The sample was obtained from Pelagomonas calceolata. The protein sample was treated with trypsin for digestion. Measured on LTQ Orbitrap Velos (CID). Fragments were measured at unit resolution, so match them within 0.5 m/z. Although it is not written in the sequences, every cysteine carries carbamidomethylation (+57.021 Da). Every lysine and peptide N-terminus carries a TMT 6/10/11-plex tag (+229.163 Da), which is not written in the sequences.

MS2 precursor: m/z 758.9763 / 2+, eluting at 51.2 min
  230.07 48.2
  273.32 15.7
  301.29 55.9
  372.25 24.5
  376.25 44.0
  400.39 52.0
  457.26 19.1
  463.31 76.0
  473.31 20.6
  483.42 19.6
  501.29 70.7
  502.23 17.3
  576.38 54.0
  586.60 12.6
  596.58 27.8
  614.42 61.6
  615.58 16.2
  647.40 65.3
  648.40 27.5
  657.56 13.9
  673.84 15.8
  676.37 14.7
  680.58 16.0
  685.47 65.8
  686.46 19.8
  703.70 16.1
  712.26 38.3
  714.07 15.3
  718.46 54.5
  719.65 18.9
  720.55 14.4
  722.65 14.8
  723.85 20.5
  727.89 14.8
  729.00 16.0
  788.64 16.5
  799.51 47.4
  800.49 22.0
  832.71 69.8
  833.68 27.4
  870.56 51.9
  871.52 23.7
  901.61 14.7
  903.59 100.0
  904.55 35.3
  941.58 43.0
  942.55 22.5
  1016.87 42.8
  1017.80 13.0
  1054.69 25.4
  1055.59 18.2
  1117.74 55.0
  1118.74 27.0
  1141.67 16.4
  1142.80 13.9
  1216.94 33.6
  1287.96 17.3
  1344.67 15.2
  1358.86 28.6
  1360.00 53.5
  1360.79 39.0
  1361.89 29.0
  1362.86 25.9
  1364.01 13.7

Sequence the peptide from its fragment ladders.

A neutral mass of 1515.938 Da follows from the precursor at m/z 758.9763 with charge 2+.

y series, reading in from the C-terminus, initial value water plus a proton (19.018):
y1 376.25: +357.23 = K(+229.16)
y2 463.31: +87.06 = S
y3 576.38: +113.07 = L/I
y4 647.40: +71.02 = A
y5 718.46: +71.06 = A
y6 832.71: +114.25 = N
y7 903.59: +70.88 = A
y9 1117.74: +214.15 = a gap (could be D + V, or L/I + T, in either order)
y10 1216.94: +99.20 = V
Difference between MH+ and the last y ion: 300.01 = A with the terminal +229.16

The b series is read from the N-terminus and starts from a proton (1.007):
b1 301.29: +300.28 = A with the terminal +229.16
b2 400.39: +99.10 = V
b3 501.29: +100.90 = T
b4 614.42: +113.13 = L/I
b5 685.47: +71.05 = A
b6 799.51: +114.04 = N
b7 870.56: +71.05 = A
b8 941.58: +71.02 = A
b9 1054.69: +113.11 = L/I
b10 1141.67: +86.98 = S
Mass difference, last b ion to MH+ minus H2O: 357.26 = K(+229.16)

Calculated mass 1515.939 Da; matched peptide AVTLANAALSK. Caveat: nothing in these steps tells L from I.

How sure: secure
Matched peaks: a1 = 273.32, b1 = 301.29, a2 = 372.25, y1 = 376.25, b2 = 400.39, y2 = 463.31, a3 = 473.31, b3-18 = 483.42, b3 = 501.29, b3 M+1 = 502.23, y3 = 576.38, b4 = 614.42, b4 M+1 = 615.58, y4 = 647.40, y4 M+1 = 648.40, b5 = 685.47, b5 M+1 = 686.46, y5 = 718.46, y5 M+1 = 719.65, b6 = 799.51, b6 M+1 = 800.49, y6 = 832.71, y6 M+1 = 833.68, b7 = 870.56, b7 M+1 = 871.52, y7 = 903.59, y7 M+1 = 904.55, b8 = 941.58, b8 M+1 = 942.55, b9 = 1054.69, b9 M+1 = 1055.59, y9 = 1117.74, y9 M+1 = 1118.74, b10 = 1141.67, b10 M+1 = 1142.80, y10 = 1216.94